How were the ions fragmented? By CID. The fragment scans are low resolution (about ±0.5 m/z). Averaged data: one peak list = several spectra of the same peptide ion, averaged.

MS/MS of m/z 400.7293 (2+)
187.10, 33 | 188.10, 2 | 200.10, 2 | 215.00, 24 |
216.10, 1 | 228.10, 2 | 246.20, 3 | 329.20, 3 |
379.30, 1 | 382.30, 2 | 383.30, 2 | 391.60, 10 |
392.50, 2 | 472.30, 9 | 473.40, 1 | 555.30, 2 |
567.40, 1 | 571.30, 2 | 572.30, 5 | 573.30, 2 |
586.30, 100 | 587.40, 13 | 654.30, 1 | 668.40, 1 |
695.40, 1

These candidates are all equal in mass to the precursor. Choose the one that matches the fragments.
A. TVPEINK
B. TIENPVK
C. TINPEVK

C, peptide TINPEVK.

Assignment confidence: 0.95
Marked peaks: 246.20 y2+; 472.30 y4+; 586.30 y5+; 215.00 b2+; 329.20 b3+; 555.30 b5+; 187.10 a2+; 391.60 prec-H2O++; 473.40 y4+ iso1; 587.40 y5+ iso1